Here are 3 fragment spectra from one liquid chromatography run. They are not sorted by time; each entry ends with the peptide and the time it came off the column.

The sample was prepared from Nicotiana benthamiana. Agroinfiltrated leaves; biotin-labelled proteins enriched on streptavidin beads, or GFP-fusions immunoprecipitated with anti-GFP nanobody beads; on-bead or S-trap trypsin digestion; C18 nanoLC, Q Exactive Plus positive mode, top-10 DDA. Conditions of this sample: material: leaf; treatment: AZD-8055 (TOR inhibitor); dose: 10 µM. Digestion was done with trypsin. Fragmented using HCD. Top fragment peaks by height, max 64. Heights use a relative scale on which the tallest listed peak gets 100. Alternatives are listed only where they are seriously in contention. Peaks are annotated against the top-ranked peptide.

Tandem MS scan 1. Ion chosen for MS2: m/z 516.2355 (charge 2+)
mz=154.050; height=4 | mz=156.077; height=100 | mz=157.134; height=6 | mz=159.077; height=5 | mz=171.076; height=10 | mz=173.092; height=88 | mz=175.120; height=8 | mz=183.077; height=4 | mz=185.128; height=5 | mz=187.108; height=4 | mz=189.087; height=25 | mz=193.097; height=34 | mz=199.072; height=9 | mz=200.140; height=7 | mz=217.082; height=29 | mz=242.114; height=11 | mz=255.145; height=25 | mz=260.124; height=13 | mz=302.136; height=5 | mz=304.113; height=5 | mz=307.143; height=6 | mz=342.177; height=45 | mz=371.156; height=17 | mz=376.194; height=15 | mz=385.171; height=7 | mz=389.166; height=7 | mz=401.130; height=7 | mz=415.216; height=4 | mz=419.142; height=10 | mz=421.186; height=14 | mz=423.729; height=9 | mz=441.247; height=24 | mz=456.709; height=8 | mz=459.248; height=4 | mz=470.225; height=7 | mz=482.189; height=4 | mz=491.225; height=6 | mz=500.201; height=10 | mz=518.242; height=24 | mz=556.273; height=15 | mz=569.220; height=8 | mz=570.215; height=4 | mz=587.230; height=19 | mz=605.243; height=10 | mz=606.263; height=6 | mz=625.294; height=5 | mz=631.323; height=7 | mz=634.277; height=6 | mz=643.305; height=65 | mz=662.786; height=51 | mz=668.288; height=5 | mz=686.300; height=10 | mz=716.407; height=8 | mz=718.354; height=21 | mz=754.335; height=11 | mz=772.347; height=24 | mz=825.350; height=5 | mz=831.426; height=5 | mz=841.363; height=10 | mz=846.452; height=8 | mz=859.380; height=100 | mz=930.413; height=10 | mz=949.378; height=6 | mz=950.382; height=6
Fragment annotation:
156.077 y1 +H
255.145 y2 +V
342.177 y3 +S
441.247 y4 +V
556.273 y5 +D
643.305 y6 +S
772.347 y7 +E
859.380 y8 +S
930.413 y9 +A
173.092 b2 +TA
260.124 b3 +S
389.166 b4 +E
625.294 y6-18
754.335 y7-18
841.363 y8-18
421.186 y8-18(2+)
456.709 y9-18(2+)
242.114 b3-18
371.156 b4-18
159.077 internal AS
187.108 internal VS
189.087 internal SE-28
199.072 internal SE-18
217.082 internal SE
302.136 internal SDV
304.113 internal SES
419.142 internal SESD
Potential peptides:
#1 TASESDVSVH 99%
Recorded at 10.3 min

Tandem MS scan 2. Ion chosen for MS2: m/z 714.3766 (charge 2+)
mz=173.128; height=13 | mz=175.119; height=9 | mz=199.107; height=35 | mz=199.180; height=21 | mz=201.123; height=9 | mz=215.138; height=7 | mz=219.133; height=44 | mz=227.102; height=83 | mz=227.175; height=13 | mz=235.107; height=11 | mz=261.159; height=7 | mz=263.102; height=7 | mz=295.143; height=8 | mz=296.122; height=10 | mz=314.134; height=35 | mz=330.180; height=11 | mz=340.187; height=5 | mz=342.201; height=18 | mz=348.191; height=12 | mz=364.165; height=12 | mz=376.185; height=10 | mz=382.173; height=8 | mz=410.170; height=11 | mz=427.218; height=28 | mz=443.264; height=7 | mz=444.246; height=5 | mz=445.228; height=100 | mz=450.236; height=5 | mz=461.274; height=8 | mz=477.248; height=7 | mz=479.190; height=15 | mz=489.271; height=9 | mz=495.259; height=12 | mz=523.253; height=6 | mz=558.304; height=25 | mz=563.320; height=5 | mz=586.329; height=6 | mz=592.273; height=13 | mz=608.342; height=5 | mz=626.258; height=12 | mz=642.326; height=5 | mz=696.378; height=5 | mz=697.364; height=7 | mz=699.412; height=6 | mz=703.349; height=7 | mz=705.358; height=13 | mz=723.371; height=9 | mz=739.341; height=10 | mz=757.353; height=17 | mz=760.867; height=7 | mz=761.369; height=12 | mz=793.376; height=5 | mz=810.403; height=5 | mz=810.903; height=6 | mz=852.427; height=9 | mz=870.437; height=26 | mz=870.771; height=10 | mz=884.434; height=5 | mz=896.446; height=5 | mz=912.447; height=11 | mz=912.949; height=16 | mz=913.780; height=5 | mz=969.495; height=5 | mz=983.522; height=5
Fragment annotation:
219.133 y2 +SL
445.228 y4 +PE
227.175 b2 +IL
342.201 b3 +D
489.271 b4 +F
723.371 b6 +FS
870.437 b7 +F
983.522 b8 +L
201.123 y2-18
427.218 y4-18
852.427 b7-18
199.180 a2
461.274 a4
296.122 internal PES-18
314.134 internal PES
330.180 internal SFL-18
340.187 internal LPE
348.191 internal SFL
364.165 internal FFS-18
376.185 internal LDF
382.173 internal FFS
410.170 internal DFF
495.259 internal FSFL
523.253 internal LDFF
Potential peptides:
#1 ILDFFSFLPESL 99%
Recorded at 64.0 min

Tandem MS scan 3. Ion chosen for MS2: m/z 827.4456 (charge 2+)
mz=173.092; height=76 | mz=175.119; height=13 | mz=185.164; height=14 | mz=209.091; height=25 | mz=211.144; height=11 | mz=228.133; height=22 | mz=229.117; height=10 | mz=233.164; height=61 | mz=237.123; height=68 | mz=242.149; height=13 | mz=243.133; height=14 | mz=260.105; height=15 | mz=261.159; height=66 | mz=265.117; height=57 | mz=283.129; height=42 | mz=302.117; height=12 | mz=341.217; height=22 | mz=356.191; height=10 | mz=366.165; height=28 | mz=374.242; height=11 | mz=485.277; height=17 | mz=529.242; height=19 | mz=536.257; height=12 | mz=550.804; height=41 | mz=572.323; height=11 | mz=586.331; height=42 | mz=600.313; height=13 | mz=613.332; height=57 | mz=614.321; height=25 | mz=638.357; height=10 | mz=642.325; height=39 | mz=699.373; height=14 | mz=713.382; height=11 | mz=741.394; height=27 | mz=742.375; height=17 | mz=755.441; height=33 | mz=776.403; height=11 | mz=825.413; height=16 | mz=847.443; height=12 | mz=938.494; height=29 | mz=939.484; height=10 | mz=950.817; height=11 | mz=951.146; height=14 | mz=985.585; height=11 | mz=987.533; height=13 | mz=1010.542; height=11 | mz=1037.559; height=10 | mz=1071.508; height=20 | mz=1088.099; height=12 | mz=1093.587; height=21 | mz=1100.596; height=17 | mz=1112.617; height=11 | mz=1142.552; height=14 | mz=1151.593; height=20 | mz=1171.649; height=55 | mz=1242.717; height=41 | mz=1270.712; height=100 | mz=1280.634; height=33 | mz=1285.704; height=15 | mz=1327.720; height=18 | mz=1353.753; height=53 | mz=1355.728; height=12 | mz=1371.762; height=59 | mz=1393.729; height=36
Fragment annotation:
283.129 y2 +YT
825.413 y7
938.494 y8 +I
1037.559 y9 +V
1151.593 y10 +N
1280.634 y11 +E
1393.729 y12 +L
261.159 b2 +IF
374.242 b3 +L
985.585 b8
1100.596 b9 +D
550.804 b9(2+)
1171.649 b10 +A
586.331 b10(2+)
1270.712 b11 +V
1371.762 b12 +T
265.117 y2-18
366.165 y3-18
485.277 b4-18
600.313 b5-17
699.373 b6-17
1353.753 b12-18
233.164 a2
1242.717 a11
243.133 internal LE
Potential peptides:
#1 IFLENVIRDAVTYT 99%
Recorded at 50.4 min